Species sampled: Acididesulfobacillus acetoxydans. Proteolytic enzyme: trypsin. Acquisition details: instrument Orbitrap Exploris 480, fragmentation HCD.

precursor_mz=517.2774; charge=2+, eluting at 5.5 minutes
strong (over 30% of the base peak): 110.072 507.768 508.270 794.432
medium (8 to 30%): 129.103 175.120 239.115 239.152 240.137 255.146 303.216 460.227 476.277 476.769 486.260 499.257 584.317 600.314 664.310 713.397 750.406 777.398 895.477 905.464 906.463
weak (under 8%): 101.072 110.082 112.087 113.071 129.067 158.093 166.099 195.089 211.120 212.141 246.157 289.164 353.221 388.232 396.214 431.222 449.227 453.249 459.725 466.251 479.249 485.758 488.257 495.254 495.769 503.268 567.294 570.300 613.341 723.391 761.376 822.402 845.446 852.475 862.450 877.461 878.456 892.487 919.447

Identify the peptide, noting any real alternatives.
1) QKLM(ox)EVNR [99%]

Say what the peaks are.
a1 = 101.072 | Imm-R-NH3 = 112.087 | y1-NH3 = 158.093 | y1 = 175.120 | b2-H2O = 239.152 | b2-NH3 = 240.137 | y2 = 289.164 | b3-NH3 = 353.221 | y3 = 388.232 | y7²⁺ = 453.249 | parent-H2O²⁺ = 508.270 | y5-CH4SO = 600.314 | y5 = 664.310 | y6-CH4SO = 713.397 | y6 = 777.398

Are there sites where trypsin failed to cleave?
The enzyme failed to cut after K2, giving a count of 1.

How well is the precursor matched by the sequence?
Against the calculated m/z of 517.2766, the error is +1.6 ppm.

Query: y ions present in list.
y1, y2, y3, y5, y6 and y7.

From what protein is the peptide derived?
histidine kinase (DEACI_2520, A0A8S0X5Q2), residues 67 to 74.